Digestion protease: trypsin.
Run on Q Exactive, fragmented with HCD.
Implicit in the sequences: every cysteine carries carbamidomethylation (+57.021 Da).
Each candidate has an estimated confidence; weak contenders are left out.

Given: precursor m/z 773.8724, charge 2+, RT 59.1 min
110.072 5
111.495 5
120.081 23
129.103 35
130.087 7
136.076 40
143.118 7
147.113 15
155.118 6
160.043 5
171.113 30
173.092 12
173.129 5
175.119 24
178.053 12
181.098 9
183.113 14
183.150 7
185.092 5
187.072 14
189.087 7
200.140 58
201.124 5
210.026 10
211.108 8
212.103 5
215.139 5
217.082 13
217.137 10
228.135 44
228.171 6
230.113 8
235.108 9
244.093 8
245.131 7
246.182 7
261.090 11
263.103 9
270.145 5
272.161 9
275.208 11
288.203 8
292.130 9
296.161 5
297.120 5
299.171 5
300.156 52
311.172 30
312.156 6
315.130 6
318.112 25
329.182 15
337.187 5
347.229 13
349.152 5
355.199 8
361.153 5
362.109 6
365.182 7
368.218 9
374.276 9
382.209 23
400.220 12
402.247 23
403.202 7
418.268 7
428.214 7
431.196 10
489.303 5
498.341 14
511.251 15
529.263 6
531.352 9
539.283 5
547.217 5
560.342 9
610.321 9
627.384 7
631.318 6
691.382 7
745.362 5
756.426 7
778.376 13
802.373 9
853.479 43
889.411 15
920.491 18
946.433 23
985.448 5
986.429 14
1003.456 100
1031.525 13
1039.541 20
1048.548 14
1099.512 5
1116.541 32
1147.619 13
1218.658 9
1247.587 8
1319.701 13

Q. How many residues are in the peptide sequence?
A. Length: 15 residues.

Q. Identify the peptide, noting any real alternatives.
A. LGEMLGGSGNNDNLR
ID confidence: 99%

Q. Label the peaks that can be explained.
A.
143.118  a2
171.113  b2
175.119  y1
228.135  int(LGG)
272.161  a3
288.203  y2
300.156  b3
318.112  int(GEM)
402.247  y3
403.202  a4
431.196  b4
631.318  y5
745.362  b8
802.373  b9
889.411  y8
946.433  y9
985.448  y10-18
986.429  y10-17
1003.456  y10
1099.512  y11-17
1116.541  y11
1247.587  y12